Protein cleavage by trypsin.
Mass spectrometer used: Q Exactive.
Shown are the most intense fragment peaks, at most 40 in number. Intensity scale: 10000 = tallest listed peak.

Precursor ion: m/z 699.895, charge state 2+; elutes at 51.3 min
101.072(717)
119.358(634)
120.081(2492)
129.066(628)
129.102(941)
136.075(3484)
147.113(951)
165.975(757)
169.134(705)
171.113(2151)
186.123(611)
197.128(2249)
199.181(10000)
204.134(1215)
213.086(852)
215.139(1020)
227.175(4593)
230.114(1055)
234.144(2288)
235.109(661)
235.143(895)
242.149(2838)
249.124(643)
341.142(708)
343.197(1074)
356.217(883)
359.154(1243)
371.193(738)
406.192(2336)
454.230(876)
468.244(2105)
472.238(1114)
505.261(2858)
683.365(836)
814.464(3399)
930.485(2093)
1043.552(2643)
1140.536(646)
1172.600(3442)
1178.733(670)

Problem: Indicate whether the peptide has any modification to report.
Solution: No reportable modification.

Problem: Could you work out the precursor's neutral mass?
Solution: Take the m/z, subtract 1.00728, multiply what remains by 2, and you get 1397.775 Da.

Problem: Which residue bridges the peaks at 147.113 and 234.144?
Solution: The gap comes to 87.031. The residue that fits is serine (S), residue mass 87.032.

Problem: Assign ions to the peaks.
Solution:
Imm-Q 101.072
y1-H2O 129.102
y1 147.113
int. PV-CO 169.134
int. PV 197.128
a2 199.181
b2 227.175
int. TQ 230.114
y2 234.144
int. QI 242.149
int. ETQ-H2O 341.142
int. TQI 343.197
b3 356.217
int. ETQ 359.154
int. VVGD 371.193
y4 406.192
int. PVVGD 468.244
int. IETQ 472.238
y5 505.261
y7-H2O 683.365
y8 814.464

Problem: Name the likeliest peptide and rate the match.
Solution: IIETQIPVVGDSK
Probability correct: 0.99